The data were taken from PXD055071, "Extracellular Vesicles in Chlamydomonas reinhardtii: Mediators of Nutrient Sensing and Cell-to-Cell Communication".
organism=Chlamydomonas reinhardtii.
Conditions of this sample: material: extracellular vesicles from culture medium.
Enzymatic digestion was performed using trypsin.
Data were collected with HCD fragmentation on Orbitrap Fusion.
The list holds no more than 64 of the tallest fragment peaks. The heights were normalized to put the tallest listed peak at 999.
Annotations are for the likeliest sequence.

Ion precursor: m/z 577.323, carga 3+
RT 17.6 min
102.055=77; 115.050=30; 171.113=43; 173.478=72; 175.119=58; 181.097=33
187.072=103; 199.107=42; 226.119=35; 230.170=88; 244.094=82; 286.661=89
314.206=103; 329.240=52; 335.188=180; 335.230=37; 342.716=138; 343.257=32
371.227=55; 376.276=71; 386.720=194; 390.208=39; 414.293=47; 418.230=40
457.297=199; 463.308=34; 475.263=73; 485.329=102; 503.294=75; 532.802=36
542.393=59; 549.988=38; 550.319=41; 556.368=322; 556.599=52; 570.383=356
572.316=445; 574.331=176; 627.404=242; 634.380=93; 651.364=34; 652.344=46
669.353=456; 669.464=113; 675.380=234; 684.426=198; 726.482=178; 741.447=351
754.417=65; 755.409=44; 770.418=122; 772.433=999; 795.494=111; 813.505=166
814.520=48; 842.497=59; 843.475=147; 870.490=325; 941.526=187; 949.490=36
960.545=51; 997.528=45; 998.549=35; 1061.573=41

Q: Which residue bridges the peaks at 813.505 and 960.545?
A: Taking the difference yields 147.040, in agreement with methionine (M) with oxidation, residue mass 147.035.

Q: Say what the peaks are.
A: 175.119 is y1, 475.263 is y5, 572.316 is y6, 286.661 is y6++, 335.188 is y7++, 770.418 is y8, 329.240 is b1, 457.297 is b2, 570.383 is b3, 813.505 is b6, 960.545 is b7, 651.364 is y7-H2O, 652.344 is y7-NH3, 795.494 is b6-H2O, 542.393 is a3, 230.170 is whole tag

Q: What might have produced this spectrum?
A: {"(tmt)-VQIVGSM(ox)TPPGSVGR": "high, 95%"}